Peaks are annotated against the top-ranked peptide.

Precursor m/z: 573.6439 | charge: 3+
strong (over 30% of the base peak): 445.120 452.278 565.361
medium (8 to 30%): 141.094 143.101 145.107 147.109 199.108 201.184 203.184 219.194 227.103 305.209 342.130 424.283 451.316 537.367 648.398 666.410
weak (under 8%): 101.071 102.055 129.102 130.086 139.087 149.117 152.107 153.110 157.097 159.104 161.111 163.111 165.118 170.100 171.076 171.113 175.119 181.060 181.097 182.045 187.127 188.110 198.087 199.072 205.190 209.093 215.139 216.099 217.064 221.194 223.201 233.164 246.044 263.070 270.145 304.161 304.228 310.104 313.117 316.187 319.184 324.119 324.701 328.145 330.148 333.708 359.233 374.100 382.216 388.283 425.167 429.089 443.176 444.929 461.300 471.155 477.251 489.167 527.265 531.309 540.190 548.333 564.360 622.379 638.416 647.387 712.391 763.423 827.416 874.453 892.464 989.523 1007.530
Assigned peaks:
452.278  b1
565.361  b2
424.283  a1
648.398  b3-H2O
342.130  int(PED)
451.316  y1
199.108  int(TP)
305.209  intact tag
227.103  int(PE)
537.367  a2
666.410  b3
763.423  y4-CH4SO
263.070  int(DM(ox))
548.333  y2-NH3
638.416  a3
489.167  int(PEDM(ox))
102.055  imm. E
171.113  int(TP-CO)
324.119  int(PED-H2O)
892.464  y5-CH4SO
181.097  int(TP-H2O)
443.176  int(TPED)
989.523  b6-H2O
827.416  y4
1007.530  b6
215.139  int(IT)
527.265  y6(2+)
328.145  int(TPE)
209.093  int(PE-H2O)
712.391  y3
Interpretation: (itraq8)-FITPEDM(ox)NK(itraq8)
ID confidence: 99%
Also possible: nothing close
Precursor mass error: -4.2 ppm
Intensity explained: 56%
Bonds covered: 6 of 8
Measured neutral mass: 1717.910 Da
Order not fixed by the main ion series: P4-E5, M7-N8

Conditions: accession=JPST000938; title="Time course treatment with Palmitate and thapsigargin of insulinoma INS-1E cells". This one is from Rattus rattus. The proteins underwent trypsin digestion. Setup: LTQ Orbitrap Velos, HCD.